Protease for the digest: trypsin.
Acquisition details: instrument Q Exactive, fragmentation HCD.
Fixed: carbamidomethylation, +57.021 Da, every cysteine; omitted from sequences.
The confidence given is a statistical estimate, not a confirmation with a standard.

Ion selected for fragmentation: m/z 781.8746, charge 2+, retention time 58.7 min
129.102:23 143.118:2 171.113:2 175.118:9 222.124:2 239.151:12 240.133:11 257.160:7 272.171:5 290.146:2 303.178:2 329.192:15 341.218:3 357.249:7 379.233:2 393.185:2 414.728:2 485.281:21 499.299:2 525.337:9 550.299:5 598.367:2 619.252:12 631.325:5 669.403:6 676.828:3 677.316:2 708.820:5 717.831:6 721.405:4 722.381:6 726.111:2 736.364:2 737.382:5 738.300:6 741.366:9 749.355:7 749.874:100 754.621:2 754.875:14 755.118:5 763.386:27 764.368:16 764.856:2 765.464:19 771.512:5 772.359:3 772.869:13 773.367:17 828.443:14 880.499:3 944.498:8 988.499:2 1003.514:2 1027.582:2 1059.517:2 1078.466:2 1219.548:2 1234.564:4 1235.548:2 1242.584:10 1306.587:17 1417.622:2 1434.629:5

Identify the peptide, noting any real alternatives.
KQSCDQM(ox)AIGVGPR
Est. probability: 0.99

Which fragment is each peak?
- 175.118: y(1)
- 239.151: b(2)-H2O
- 240.133: b(2)-NH3
- 257.160: b(2)
- 272.171: y(2)
- 329.192: y(3)
- 341.218: int AIGV
- 485.281: y(5)
- 598.367: y(6)
- 619.252: b(5)
- 669.403: y(7)
- 708.820: y(13)-H2O++
- 717.831: y(13)++
- 749.874: precursor-CH4SO++
- 772.869: precursor-H2O++
- 773.367: precursor-NH3++
- 880.499: y(9)-CH4SO
- 944.498: y(9)
- 1059.517: y(10)
- 1078.466: b(9)
- 1219.548: y(11)
- 1234.564: b(11)
- 1242.584: y(12)-CH4SO
- 1306.587: y(12)
- 1417.622: y(13)-NH3
- 1434.629: y(13)

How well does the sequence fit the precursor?
A theoretical m/z of 781.8743 puts the error at +0.4 ppm.

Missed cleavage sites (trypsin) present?
Missed after K1; count 1.

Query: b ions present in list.
b2, b5, b9 and b11.

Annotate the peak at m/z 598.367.
m/z 598.367 is identified as y(6), representing the last 6 residues (IGVGPR), charge 1+.